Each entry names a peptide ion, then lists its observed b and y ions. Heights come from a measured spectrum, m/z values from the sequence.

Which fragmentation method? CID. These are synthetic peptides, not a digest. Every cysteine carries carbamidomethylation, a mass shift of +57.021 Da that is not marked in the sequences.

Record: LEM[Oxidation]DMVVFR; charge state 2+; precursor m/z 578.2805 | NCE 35
175.1190 43 y1
243.1339 225 b2
322.1874 443 y2
326.1860 10 y5^2
383.6995 3 y6^2
390.1693 125 b3
421.2558 593 y3
457.2172 592 y7^2
505.1963 149 b4
520.3242 411 y4
521.7385 283 y8^2
636.2368 165 b5
651.3647 213 y5
735.3052 268 b6
766.3916 463 y6
834.3736 194 b7
913.4270 999 y7
981.4420 76 b8
1042.4696 43 y8

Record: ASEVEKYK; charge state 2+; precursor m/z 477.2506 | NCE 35
147.1128 40 y1
159.0764 87 b2
284.1605 55 y4^2
288.1190 177 b3
310.1761 138 y2
333.6947 31 y5^2
387.1874 34 b4
398.2160 167 y6^2
438.2711 421 y3
441.7320 999 y7^2
516.2300 55 b5
567.3137 407 y4
644.3250 104 b6
666.3821 611 y5
795.4247 342 y6
807.3883 166 b7
882.4567 45 y7

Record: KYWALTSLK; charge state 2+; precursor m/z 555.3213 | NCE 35
260.1969 13 y2
275.1446 71 b4^2
292.1656 71 b2
347.2289 41 y3
409.7422 7 y7^2
425.7265 2 b7^2
448.2766 83 y4
478.2449 38 b3
482.2686 1 b8^2
491.2738 25 y8^2
549.2820 26 b4
561.3607 39 y5
632.3978 183 y6
662.3661 61 b5
763.4138 22 b6
818.4771 777 y7
850.4457 24 b7
963.5298 115 b8
981.5404 999 y8